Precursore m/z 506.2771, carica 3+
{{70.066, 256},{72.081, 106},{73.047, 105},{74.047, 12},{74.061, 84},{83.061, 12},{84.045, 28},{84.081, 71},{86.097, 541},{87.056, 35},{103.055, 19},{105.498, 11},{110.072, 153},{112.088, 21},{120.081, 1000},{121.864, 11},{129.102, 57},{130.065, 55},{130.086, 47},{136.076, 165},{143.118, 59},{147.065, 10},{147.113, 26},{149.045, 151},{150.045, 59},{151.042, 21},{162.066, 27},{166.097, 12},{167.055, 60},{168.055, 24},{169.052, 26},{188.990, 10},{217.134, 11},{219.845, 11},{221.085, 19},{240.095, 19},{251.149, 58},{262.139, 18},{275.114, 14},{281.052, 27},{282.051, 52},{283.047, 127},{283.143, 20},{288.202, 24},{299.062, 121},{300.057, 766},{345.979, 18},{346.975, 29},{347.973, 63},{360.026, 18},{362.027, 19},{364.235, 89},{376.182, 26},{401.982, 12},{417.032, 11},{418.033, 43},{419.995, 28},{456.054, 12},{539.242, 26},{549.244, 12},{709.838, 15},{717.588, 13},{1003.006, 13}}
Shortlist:
#1 LHLIPSGIFYNDK: confident
Elemental formula: C72H109N17O19
Intensity explained: 53%
From protein: Adenylosuccinate synthetase (purA, A0A0B6AKS1)
Position in protein: 52-64
Protein's organism: Priestia megaterium
Precursor neutral mass: 1515.809 Da
Residues the ladder does not order: L1-H2, I4-F9
Ion assignments: 70.07 = imm. P; 74.06 = y1++; 84.08 = imm. K-NH3; 86.10 = imm. L/I; 87.06 = imm. N; 110.07 = imm. H; 120.08 = imm. F; 129.10 = y1-H2O; 130.09 = y1-NH3; 136.08 = imm. Y; 147.11 = y1; 251.15 = b2; 262.14 = y2; 364.24 = b3; 376.18 = y3; 539.24 = y4

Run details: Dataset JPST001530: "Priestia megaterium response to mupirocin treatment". Sample origin: Priestia megaterium NBRC 15308 = ATCC 14581. Experimental condition: strain: NBRC 15308 (ATCC 14581). The peptides result from digestion with trypsin. Data acquired on Q Exactive.